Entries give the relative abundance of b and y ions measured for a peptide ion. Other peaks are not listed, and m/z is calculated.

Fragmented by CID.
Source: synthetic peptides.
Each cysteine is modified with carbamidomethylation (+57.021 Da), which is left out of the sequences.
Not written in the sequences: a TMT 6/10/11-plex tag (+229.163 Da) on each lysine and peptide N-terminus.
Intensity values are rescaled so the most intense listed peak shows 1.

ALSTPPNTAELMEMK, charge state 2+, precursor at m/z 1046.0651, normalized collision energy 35
'301.207' '0.060' [b1]; '376.276' '0.090' [y1]; '414.291' '0.170' [b2]; '501.323' '0.230' [b3]; '507.316' '0.120' [y2];
'540.785' '0.060' [y7++]; '602.371' '0.490' [b4]; '636.359' '0.090' [y3]; '696.857' '0.020' [y10++]; '699.424' '0.030' [b5];
'745.383' '0.220' [y11++]; '767.399' '0.100' [y4]; '795.907' '0.020' [y12++]; '796.477' '0.010' [b6]; '880.483' '0.120' [y5];
'895.965' '0.010' [y14++]; '910.520' '0.030' [b7]; '1009.526' '0.090' [y6]; '1011.567' '0.040' [b8]; '1080.563' '0.070' [y7];
'1082.604' '0.040' [b9]; '1181.611' '0.050' [y8]; '1211.647' '0.070' [b10]; '1295.654' '0.050' [y9]; '1324.731' '0.060' [b11];
'1392.706' '0.120' [y10]; '1455.771' '0.040' [b12]; '1489.759' '1.000' [y11]; '1584.814' '0.060' [b13]; '1590.807' '0.120' [y12];
'1677.839' '0.110' [y13]; '1715.855' '0.050' [b14]; '1790.923' '0.050' [y14]

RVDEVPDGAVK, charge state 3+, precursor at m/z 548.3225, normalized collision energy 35
'300.687' '0.220' [b3++]; '365.208' '0.180' [b4++]; '376.276' '0.090' [y1]; '408.245' '0.270' [y6++]; '414.742' '0.180' [b5++];
'463.269' '0.050' [b6++]; '475.344' '0.050' [y2]; '485.340' '0.030' [b2]; '520.782' '1.000' [b7++]; '584.812' '0.040' [b9++];
'600.367' '0.010' [b3]; '603.403' '0.650' [y4]; '634.346' '0.020' [b10++]; '718.430' '0.060' [y5]; '729.409' '0.030' [b4];
'815.482' '0.090' [y6]; '828.478' '0.100' [b5]; '1043.593' '0.020' [y8]

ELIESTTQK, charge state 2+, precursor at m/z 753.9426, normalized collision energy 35
'359.213' '0.640' [b1]; '376.276' '0.380' [y1]; '461.756' '0.020' [y6++]; '472.297' '0.780' [b2]; '504.334' '0.200' [y2];
'574.840' '0.020' [y8++]; '585.381' '0.700' [b3]; '605.382' '0.340' [y3]; '706.430' '0.300' [y4]; '714.424' '0.800' [b4];
'793.462' '0.880' [y5]; '801.456' '0.230' [b5]; '902.503' '0.140' [b6]; '922.504' '1.000' [y6]; '1003.551' '0.110' [b7];
'1035.588' '0.660' [y7]; '1131.609' '0.210' [b8]; '1148.672' '0.550' [y8]

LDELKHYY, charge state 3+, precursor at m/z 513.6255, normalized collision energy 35
'182.081' '0.025' [y1]; '343.254' '0.013' [b1]; '345.145' '0.213' [y2]; '420.234' '0.025' [y4++]; '458.281' '0.300' [b2];
'476.776' '0.113' [y5++]; '482.203' '0.113' [y3]; '529.337' '0.712' [b5++]; '541.298' '0.237' [y6++]; '587.324' '0.100' [b3];
'597.866' '1.000' [b6++]; '598.811' '0.700' [y7++]; '679.398' '0.013' [b7++]; '700.408' '0.038' [b4]

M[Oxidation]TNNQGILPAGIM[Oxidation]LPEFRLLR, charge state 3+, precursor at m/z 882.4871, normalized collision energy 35
'352.732' '0.500' [y5++]; '834.398' '1.000' [b5]; '1117.587' '0.500' [b8]; '1236.171' '1.000' [b20++]